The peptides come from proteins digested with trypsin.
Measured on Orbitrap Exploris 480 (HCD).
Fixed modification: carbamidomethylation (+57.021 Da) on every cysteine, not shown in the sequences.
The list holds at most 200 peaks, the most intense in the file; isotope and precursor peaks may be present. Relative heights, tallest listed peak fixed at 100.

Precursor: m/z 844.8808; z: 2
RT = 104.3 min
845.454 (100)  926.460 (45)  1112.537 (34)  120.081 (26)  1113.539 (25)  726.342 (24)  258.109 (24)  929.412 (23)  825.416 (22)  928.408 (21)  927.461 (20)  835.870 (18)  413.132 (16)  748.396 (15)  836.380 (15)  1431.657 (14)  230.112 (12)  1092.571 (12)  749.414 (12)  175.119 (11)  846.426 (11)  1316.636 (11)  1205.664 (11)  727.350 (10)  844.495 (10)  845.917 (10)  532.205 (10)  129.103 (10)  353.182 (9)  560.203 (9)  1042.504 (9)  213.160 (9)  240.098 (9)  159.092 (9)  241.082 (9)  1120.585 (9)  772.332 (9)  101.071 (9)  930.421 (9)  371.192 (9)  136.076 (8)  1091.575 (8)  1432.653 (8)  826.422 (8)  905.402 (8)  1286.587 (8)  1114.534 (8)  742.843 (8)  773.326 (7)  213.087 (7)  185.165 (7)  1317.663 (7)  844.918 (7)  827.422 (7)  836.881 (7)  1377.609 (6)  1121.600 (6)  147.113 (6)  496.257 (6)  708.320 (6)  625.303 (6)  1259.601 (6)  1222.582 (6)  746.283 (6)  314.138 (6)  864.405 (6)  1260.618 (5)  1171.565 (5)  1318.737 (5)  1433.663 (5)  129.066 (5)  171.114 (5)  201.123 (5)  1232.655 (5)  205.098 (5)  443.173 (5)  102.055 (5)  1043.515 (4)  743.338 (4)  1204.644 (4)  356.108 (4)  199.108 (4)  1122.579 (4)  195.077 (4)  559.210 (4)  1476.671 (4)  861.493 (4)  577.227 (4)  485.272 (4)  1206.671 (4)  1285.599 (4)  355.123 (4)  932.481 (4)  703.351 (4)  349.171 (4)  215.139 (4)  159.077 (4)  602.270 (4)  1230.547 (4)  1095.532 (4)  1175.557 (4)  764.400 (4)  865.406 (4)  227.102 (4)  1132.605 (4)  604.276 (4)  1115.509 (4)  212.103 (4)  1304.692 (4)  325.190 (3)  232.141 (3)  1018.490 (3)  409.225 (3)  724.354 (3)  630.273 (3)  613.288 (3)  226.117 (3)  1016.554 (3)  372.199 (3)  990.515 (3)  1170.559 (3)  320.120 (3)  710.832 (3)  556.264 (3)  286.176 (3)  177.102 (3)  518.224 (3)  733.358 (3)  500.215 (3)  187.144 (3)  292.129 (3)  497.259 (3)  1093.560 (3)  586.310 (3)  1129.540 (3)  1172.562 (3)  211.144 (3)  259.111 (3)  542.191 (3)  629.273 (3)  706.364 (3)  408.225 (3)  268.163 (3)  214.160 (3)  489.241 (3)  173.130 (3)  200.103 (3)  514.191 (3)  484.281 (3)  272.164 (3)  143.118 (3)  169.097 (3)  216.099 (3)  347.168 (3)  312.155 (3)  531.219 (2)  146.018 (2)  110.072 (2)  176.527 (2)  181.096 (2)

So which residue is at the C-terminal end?
Arginine, R.

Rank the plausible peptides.
QEDGFWTVTESSFR (confidence 99%)

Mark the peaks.
mz,ion
101.071,a1
102.055,E immonium
120.081,F immonium
159.092,W immonium
173.130,TV-CO internal
175.119,y1
177.102,GF-CO internal
201.123,TV internal
205.098,GF internal
230.112,a2
240.098,b2-H2O
241.082,b2-NH3
258.109,b2
259.111,b2 13C
355.123,b3-H2O
356.108,b3-NH3
409.225,y3
413.132,b4-NH3
496.257,y4
497.259,y4 13C
559.210,b5-H2O
560.203,b5-NH3
577.227,b5
625.303,y5
708.320,y6-H2O
726.342,y6
727.350,y6 13C
746.283,b6-NH3
772.332,y13-NH3 2+
825.416,y7
826.422,y7 13C
827.422,y7 13C2
835.870,precursor-H2O 2+
926.460,y8
927.461,y8 13C
1095.532,y9-NH3
1112.537,y9
1113.539,y9 13C
1114.534,y9 13C2
1259.601,y10
1316.636,y11
1431.657,y12
1432.653,y12 13C
1433.663,y12 13C2

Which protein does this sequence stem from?
GDYXXLXY domain-containing protein (RL2061, Q1MHL0, Rhizobium johnstonii), residues 98 to 111.

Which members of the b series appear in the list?
b2 and b5.

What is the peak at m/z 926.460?
The ion at m/z 926.460 is y8, corresponding to the last 8 residues (TVTESSFR), charge 1+.